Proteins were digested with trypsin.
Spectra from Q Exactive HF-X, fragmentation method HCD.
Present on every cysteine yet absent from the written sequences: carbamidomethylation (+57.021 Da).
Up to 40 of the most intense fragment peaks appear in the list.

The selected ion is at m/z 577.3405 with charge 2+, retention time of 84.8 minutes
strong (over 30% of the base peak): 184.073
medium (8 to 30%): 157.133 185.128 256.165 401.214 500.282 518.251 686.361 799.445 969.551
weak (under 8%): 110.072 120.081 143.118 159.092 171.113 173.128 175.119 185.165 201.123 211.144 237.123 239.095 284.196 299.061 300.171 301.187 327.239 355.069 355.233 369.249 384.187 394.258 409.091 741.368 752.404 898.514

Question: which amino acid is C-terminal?
Arginine, written R.

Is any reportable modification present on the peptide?
The answer is no.

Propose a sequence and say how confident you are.
ALAVLWVPER (high)

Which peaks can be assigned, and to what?
143.118 [internal AV-CO] | 157.133 [a2] | 159.092 [imm. W] | 171.113 [internal AV] | 175.119 [y1] | 185.128 [b2] | 256.165 [b3] | 284.196 [internal LAV] | 300.171 [internal LW] | 327.239 [a4] | 355.233 [b4] | 384.187 [y3-NH3] | 401.214 [y3] | 500.282 [y4] | 686.361 [y5] | 799.445 [y6] | 898.514 [y7] | 969.551 [y8]

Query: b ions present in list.
b2, b3 and b4.

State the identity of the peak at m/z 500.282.
It is y4 at m/z 500.282: the last 4 residues (VPER), charge 1+.

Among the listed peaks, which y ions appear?
y1, y3, y4, y5, y6, y7 and y8.

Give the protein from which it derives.
Cysteine desulfurase NFS1 (A0A0F7SU51), residues 426 to 435 (shared; other genes: 1).